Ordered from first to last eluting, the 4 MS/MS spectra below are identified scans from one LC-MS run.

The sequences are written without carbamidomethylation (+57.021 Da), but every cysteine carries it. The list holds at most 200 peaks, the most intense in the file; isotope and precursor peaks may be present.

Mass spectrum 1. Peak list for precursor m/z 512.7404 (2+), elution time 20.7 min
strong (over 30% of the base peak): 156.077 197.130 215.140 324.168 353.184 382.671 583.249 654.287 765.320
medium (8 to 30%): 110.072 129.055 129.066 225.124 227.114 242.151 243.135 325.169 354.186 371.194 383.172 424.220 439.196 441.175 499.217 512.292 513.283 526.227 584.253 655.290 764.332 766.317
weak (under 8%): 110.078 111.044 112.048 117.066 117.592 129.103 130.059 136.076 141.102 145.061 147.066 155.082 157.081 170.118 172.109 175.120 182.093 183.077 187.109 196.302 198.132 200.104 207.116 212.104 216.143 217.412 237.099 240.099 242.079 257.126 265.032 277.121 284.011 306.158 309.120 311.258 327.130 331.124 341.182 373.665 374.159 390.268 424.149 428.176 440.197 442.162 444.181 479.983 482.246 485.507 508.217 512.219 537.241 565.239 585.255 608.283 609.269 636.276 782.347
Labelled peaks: 156.08 [y1]; 227.11 [y2]; 324.17 [y3]; 439.20 [y4]; 526.23 [y5]; 583.25 [y6]; 654.29 [y7]; 782.35 [y8]; 243.14 [b2]; 371.19 [b3]; 306.16 [y3-H2O]; 508.22 [y5-H2O]; 565.24 [y6-H2O]; 636.28 [y7-H2O]; 764.33 [y8-H2O]; 765.32 [y8-NH3]; 382.67 [y8-H2O++]; 225.12 [b2-H2O]; 353.18 [b3-H2O]; 424.22 [b4-H2O]; 215.14 [a2]; 117.07 [internal GS-CO]; 129.07 [internal AG]; 145.06 [internal GS]; 172.11 [internal QA-CO]; 200.10 [internal QA]; 242.15 [internal IQ]; 257.13 [internal QAG]; 331.12 [internal AGSD]; 110.07 [immonium H]; 157.08 [y1 isotope]; 216.14 [a2 isotope]; 325.17 [y3 isotope]; 354.19 [b3-H2O isotope]; 383.17 [y8-H2O++ isotope]; 440.20 [y4 isotope]; 584.25 [y6 isotope]; 585.26 [y6 2nd isotope]; 655.29 [y7 isotope]; 766.32 [y8-NH3 isotope]
Rank 1: EIQAGSDPAH - 99%

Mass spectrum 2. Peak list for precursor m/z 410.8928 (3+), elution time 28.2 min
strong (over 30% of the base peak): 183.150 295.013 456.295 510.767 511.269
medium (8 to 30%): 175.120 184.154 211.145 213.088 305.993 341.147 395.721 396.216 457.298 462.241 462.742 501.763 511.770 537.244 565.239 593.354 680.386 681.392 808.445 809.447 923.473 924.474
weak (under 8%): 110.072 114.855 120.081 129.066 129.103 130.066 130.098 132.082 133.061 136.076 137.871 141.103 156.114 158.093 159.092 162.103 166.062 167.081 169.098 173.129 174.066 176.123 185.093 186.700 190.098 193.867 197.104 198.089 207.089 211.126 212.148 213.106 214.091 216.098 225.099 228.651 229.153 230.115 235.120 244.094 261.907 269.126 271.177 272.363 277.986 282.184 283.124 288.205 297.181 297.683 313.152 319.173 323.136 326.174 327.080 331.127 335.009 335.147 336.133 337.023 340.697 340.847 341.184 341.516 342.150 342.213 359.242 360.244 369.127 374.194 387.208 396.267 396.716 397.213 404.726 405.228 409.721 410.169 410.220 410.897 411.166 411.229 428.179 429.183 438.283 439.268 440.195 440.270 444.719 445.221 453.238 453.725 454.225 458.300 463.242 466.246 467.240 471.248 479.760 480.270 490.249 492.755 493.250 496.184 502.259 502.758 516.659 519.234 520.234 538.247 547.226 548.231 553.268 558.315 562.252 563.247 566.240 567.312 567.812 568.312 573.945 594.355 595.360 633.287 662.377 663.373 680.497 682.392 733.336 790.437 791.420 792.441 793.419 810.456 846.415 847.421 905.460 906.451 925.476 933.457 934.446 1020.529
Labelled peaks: 175.12 [y1]; 288.21 [y2]; 359.24 [y3]; 456.30 [y4]; 228.65 [y4++]; 593.35 [y5]; 297.18 [y5++]; 680.39 [y6]; 340.70 [y6++]; 808.45 [y7]; 404.73 [y7++]; 923.47 [y8]; 462.24 [y8++]; 1020.53 [y9]; 510.77 [y9++]; 340.85 [y9+++]; 567.31 [y10++]; 211.15 [b2]; 158.09 [y1-NH3]; 271.18 [y2-NH3]; 342.21 [y3-NH3]; 438.28 [y4-H2O]; 439.27 [y4-NH3]; 662.38 [y6-H2O]; 790.44 [y7-H2O]; 791.42 [y7-NH3]; 395.72 [y7-H2O++]; 396.22 [y7-NH3++]; 905.46 [y8-H2O]; 906.45 [y8-NH3]; 453.24 [y8-H2O++]; 453.73 [y8-NH3++]; 501.76 [y9-H2O++]; 183.15 [a2]; 141.10 [internal PA-CO]; 169.10 [internal PA]; 185.09 [internal PD-CO]; 197.10 [internal SH-CO]; 198.09 [internal QS-H2O]; 207.09 [internal SH-H2O]; 213.09 [internal PD]; 216.10 [internal QS]; 225.10 [internal SH]; 235.12 [internal HP]; 244.09 [internal DQ]; 282.18 [internal PAL]; 326.17 [internal LPD]; 331.13 [internal DQS]; 341.15 [internal PDQ]; 428.18 [internal PDQS]; 565.24 [internal PDQSH]; 110.07 [immonium H]; 176.12 [y1 isotope]; 184.15 [a2 isotope]; 212.15 [b2 isotope]; 214.09 [internal PD isotope]; 229.15 [y4++ isotope]; 297.68 [y5++ isotope]; 341.18 [y9+++ isotope]; 341.52 [y9+++ 2nd isotope]; 342.15 [internal PDQ isotope]; 360.24 [y3 isotope]; 396.72 [y7-NH3++ isotope]; 405.23 [y7++ isotope]; 429.18 [internal PDQS isotope]; 440.27 [y4-NH3 isotope]; 457.30 [y4 isotope]; 458.30 [y4 2nd isotope]; 462.74 [y8++ isotope]; 463.24 [y8++ 2nd isotope]; 502.26 [y9-H2O++ isotope]; 502.76 [y9-H2O++ 2nd isotope]; 511.27 [y9++ isotope]; 511.77 [y9++ 2nd isotope]; 566.24 [internal PDQSH isotope]; 567.81 [y10++ isotope]; 568.31 [y10++ 2nd isotope]; 594.36 [y5 isotope]; 595.36 [y5 2nd isotope]; 681.39 [y6 isotope]; 682.39 [y6 2nd isotope]; 809.45 [y7 isotope]; 810.46 [y7 2nd isotope]; 924.47 [y8 isotope]; 925.48 [y8 2nd isotope]
Rank 1: PLPDQSHPALR - 99%

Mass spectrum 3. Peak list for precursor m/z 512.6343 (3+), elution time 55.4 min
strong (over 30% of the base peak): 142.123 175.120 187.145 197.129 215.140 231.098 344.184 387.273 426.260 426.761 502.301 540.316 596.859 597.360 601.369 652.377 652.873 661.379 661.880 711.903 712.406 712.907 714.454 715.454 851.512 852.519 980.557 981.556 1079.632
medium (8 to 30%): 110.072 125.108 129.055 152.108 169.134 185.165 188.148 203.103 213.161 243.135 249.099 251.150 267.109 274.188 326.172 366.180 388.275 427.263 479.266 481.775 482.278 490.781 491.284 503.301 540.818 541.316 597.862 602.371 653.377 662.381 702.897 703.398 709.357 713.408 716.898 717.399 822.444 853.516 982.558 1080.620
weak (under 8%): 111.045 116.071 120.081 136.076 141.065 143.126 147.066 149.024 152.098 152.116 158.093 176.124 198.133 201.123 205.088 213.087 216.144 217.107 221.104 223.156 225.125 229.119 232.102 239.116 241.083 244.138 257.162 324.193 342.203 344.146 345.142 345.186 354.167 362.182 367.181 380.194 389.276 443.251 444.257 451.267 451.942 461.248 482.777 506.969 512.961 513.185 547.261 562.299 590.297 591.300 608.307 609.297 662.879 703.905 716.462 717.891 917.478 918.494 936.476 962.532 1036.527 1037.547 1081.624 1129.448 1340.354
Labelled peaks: 175.12 [y1]; 274.19 [y2]; 387.27 [y3]; 502.30 [y4]; 601.37 [y5]; 714.45 [y6]; 851.51 [y7]; 426.26 [y7++]; 980.56 [y8]; 490.78 [y8++]; 1079.63 [y9]; 540.32 [y9++]; 596.86 [y10++]; 661.38 [y11++]; 711.90 [y12++]; 215.14 [b2]; 344.18 [b3]; 822.44 [b7]; 158.09 [y1-NH3]; 257.16 [y2-NH3]; 481.78 [y8-H2O++]; 652.38 [y11-H2O++]; 702.90 [y12-H2O++]; 703.40 [y12-NH3++]; 197.13 [b2-H2O]; 326.17 [b3-H2O]; 187.15 [a2]; 185.17 [internal LV-CO]; 201.12 [internal VE-CO]; 203.10 [internal TE-CO]; 213.09 [internal TE-H2O]; 213.16 [internal LV]; 223.16 [internal HL-CO]; 225.13 [internal EL-H2O]; 229.12 [internal VE]; 231.10 [internal TE]; 239.12 [internal EH-CO]; 243.14 [internal EL]; 249.10 [internal EH-H2O]; 251.15 [internal HL]; 267.11 [internal EH]; 324.19 [internal ELV-H2O]; 342.20 [internal ELV]; 362.18 [internal EHL-H2O]; 366.18 [internal VEH]; 380.19 [internal EHL]; 443.25 [internal TELV]; 479.27 [internal LVEH]; 110.07 [immonium H]; 176.12 [y1 isotope]; 188.15 [a2 isotope]; 198.13 [b2-H2O isotope]; 216.14 [b2 isotope]; 232.10 [internal TE isotope]; 244.14 [internal EL isotope]; 345.19 [b3 isotope]; 367.18 [internal VEH isotope]; 388.28 [y3 isotope]; 389.28 [y3 2nd isotope]; 426.76 [y7++ isotope]; 427.26 [y7++ 2nd isotope]; 444.26 [internal TELV isotope]; 482.28 [y8-H2O++ isotope]; 482.78 [y8-H2O++ 2nd isotope]; 491.28 [y8++ isotope]; 503.30 [y4 isotope]; 540.82 [y9++ isotope]; 541.32 [y9++ 2nd isotope]; 597.36 [y10++ isotope]; 597.86 [y10++ 2nd isotope]; 602.37 [y5 isotope]; 652.87 [y11-H2O++ isotope]; 653.38 [y11-H2O++ 2nd isotope]; 661.88 [y11++ isotope]; 662.38 [y11++ 2nd isotope]; 662.88 [y11++ 3rd isotope]; 703.91 [y12-NH3++ isotope]; 712.41 [y12++ isotope]; 712.91 [y12++ 2nd isotope]; 713.41 [y12++ 3rd isotope]; 715.45 [y6 isotope]; 716.46 [y6 2nd isotope]; 852.52 [y7 isotope]; 853.52 [y7 2nd isotope]; 981.56 [y8 isotope]; 982.56 [y8 2nd isotope]
Rank 1: LTELVEHLVDIVR - 99%

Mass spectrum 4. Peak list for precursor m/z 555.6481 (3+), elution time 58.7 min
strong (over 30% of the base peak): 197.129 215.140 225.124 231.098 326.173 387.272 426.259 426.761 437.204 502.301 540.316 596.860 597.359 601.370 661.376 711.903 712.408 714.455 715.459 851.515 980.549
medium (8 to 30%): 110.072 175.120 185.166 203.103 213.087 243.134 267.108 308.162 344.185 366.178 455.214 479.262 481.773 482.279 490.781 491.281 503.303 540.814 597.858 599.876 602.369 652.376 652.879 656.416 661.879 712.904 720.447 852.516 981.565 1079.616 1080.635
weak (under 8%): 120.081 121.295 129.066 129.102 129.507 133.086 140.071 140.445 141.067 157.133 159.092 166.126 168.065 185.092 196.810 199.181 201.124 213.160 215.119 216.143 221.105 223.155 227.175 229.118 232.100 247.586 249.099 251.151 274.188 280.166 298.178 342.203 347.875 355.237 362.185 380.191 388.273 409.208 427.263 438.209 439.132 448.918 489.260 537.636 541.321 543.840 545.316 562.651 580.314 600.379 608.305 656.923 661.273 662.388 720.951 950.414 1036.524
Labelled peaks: 175.12 [y1]; 274.19 [y2]; 387.27 [y3]; 502.30 [y4]; 601.37 [y5]; 714.46 [y6]; 851.52 [y7]; 426.26 [y7++]; 980.55 [y8]; 490.78 [y8++]; 1079.62 [y9]; 540.32 [y9++]; 596.86 [y10++]; 661.38 [y11++]; 711.90 [y12++]; 243.13 [b2]; 344.19 [b3]; 481.77 [y8-H2O++]; 652.38 [y11-H2O++]; 225.12 [b2-H2O]; 326.17 [b3-H2O]; 455.21 [b4-H2O]; 215.14 [a2]; 185.17 [internal LV-CO]; 201.12 [internal VE-CO]; 203.10 [internal TE-CO]; 213.09 [internal TE-H2O]; 213.16 [internal LV]; 223.16 [internal HL-CO]; 229.12 [internal VE]; 231.10 [internal TE]; 249.10 [internal EH-H2O]; 251.15 [internal HL]; 267.11 [internal EH]; 342.20 [internal ELV]; 362.19 [internal EHL-H2O]; 366.18 [internal VEH]; 380.19 [internal EHL]; 479.26 [internal LVEH]; 110.07 [immonium H]; 216.14 [a2 isotope]; 232.10 [internal TE isotope]; 388.27 [y3 isotope]; 426.76 [y7++ isotope]; 427.26 [y7++ 2nd isotope]; 482.28 [y8-H2O++ isotope]; 491.28 [y8++ isotope]; 503.30 [y4 isotope]; 540.81 [y9++ isotope]; 541.32 [y9++ 2nd isotope]; 597.36 [y10++ isotope]; 597.86 [y10++ 2nd isotope]; 602.37 [y5 isotope]; 652.88 [y11-H2O++ isotope]; 661.88 [y11++ isotope]; 712.41 [y12++ isotope]; 712.90 [y12++ 2nd isotope]; 715.46 [y6 isotope]; 852.52 [y7 isotope]
Rank 1: ELTELVEHLVDIVR - 99%

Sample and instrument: Biological source: Homo sapiens. Dissociation method: HCD.